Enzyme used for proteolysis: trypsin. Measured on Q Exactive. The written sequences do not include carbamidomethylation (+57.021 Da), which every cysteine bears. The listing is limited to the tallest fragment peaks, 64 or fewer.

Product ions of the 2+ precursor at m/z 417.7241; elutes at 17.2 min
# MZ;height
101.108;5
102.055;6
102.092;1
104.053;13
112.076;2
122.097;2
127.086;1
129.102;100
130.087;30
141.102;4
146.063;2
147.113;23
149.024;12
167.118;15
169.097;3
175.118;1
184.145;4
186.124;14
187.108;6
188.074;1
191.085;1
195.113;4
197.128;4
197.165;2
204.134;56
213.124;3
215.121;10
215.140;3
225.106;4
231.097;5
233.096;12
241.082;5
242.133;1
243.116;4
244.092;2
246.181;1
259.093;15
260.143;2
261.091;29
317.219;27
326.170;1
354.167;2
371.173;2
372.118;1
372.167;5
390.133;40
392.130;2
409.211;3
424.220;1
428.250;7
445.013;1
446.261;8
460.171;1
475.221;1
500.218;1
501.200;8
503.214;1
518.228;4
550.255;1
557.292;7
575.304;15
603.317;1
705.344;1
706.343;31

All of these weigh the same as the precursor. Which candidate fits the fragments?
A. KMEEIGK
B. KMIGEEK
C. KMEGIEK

A

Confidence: 0.99
Fragment ions: y1 (147.113), y2 (204.134), y3 (317.219), y4 (446.261), y5 (575.304), y6 (706.343), b2 (260.143), b4 (518.228), y1-18 (129.102), y1-17 (130.087), y2-18 (186.124), y2-17 (187.108), y4-18 (428.250), y4-17^2 (215.121), y5-18 (557.292), b2-18 (242.133), b2-17 (243.116), b3-18 (371.173), b4-18 (500.218), b4-17 (501.200), a1 (101.108), precursor-17^2 (409.211), int. EE-28 (231.097), int. ME-28 (233.096), int. EE-18 (241.082), int. EE (259.093), int. ME (261.091), int. MEE (390.133), int. MEEI (503.214), E immonium (102.055), M immonium (104.053)